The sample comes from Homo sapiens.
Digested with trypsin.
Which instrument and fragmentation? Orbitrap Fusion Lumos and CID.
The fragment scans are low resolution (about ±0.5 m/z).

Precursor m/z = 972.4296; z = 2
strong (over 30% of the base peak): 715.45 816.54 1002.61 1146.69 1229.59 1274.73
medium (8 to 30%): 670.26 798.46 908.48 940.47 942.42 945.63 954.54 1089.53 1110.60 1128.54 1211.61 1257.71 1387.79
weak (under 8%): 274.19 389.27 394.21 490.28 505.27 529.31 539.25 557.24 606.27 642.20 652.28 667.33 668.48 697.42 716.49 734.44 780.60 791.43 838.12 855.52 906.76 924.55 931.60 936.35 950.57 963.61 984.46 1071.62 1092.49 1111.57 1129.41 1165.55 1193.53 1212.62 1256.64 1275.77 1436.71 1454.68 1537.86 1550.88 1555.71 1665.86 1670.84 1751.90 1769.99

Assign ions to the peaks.
274.19 [y2] | 389.27 [y3] | 394.21 [b3] | 490.28 [y4] | 529.31 [a4] | 539.25 [b4-H2O] | 557.24 [b4] | 652.28 [b5-H2O] | 670.26 [b5] | 697.42 [y6-H2O] | 715.45 [y6] | 716.49 [y6 M+1] | 798.46 [b6] | 816.54 [y7] | 855.52 [b7] | 924.55 [b8-H2O] | 942.42 [b8] | 945.63 [y8] | 963.61 [parent-H2O++] | 1002.61 [y9] | 1071.62 [y10-H2O] | 1089.53 [y10] | 1110.60 [b10-H2O] | 1128.54 [b10] | 1129.41 [b10 M+1] | 1146.69 [y11] | 1211.61 [b11-H2O] | 1229.59 [b11] | 1256.64 [y12-H2O] | 1257.71 [y12-NH3] | 1274.73 [y12] | 1275.77 [y12 M+1] | 1387.79 [y13] | 1436.71 [b13-H2O] | 1454.68 [b13] | 1537.86 [b14-H2O] | 1550.88 [y14] | 1555.71 [b14] | 1665.86 [y15] | 1670.84 [b15] | 1751.90 [b16-H2O] | 1769.99 [b16]

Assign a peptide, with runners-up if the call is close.
MM(ox)DYLQGSGETPQTDVR (95%)